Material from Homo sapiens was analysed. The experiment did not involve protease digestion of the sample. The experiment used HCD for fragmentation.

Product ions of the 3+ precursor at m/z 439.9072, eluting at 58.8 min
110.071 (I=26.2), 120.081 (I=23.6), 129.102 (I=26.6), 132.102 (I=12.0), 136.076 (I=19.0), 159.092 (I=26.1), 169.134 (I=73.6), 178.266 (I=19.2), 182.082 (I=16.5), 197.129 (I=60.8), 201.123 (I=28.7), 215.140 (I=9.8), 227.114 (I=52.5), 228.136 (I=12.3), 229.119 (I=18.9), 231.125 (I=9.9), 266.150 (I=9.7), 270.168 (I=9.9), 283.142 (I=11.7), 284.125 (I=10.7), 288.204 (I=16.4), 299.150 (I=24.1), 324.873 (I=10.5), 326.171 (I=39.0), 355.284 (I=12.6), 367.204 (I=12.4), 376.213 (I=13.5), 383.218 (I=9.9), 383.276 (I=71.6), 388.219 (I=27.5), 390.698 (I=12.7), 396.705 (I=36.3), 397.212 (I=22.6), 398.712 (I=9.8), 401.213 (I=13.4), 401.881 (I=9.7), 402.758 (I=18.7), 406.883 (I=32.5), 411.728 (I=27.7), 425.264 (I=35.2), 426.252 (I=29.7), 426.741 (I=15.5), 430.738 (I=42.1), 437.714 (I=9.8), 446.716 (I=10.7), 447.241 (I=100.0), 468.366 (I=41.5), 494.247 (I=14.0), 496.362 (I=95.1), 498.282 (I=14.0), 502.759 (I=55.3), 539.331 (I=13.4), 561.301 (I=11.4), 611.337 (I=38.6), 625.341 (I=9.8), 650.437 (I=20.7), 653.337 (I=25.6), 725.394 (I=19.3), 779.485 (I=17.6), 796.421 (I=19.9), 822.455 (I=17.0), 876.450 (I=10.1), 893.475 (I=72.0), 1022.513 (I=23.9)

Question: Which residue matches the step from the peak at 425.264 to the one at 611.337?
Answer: Subtraction gives 186.073, which matches the residue mass of tryptophan (W) (186.079).

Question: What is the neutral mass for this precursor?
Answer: Using (m/z − 1.00728) × 3, the mass is 1316.700 Da.

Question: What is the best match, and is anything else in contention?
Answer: {"VPVEPGQWHRL": "near certain"}

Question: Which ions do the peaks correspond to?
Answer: 132.102 y1, 288.204 y2, 425.264 y3, 611.337 y4, 796.421 y6, 398.712 y6^2, 893.475 y7, 447.241 y7^2, 1022.513 y8, 561.301 y9^2, 406.883 y10^3, 197.129 b2, 876.450 y7-NH3, 502.759 y8-H2O^2, 169.134 a2, 283.142 int PGQ, 284.125 int EPG, 326.171 int PVE, 110.071 Imm-H, 159.092 Imm-W